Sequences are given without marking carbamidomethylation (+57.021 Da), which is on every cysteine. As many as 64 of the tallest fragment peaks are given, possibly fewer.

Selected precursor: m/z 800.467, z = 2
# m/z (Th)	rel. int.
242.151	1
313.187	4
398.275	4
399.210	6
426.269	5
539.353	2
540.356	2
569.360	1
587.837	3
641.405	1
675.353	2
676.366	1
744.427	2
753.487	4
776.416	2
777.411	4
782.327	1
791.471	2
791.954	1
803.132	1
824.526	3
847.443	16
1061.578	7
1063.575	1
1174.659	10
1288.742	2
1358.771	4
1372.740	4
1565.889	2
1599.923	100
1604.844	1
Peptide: LQAILK(hib)ATYIHSR
Reliability: 0.90
Elemental formula: C73H122N20O20; Theoretical neutral mass: 1598.9144 Da; Share of listed intensity explained: 88%; Protein: Peroxisomal membrane protein 4 (Pxmp4, Q9JJW0); Residues: 64-76; Taxon: Mus musculus; Precursor neutral mass: 1598.919 Da; Residues whose order the peaks leave open: L1-Q2, Y9-I10, H11-R13
Peaks accounted for: 242.151 -> b2, 313.187 -> b3, 398.275 -> a4, 399.210 -> y3, 426.269 -> b4, 539.353 -> b5, 587.837 -> y9^2+, 675.353 -> y5, 753.487 -> b6, 776.416 -> y6, 791.471 -> p-18^2+, 791.954 -> p-17^2+, 824.526 -> b7, 847.443 -> y7, 1061.578 -> y8, 1174.659 -> y9, 1358.771 -> y11, 1599.923 -> p

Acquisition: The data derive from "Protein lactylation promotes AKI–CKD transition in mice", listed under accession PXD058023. Taxon: Mus musculus. Proteolytic enzyme: trypsin. What were the spectra measured on? timsTOF Pro. The software merged each recognised isotope cluster into one peak at charge 1.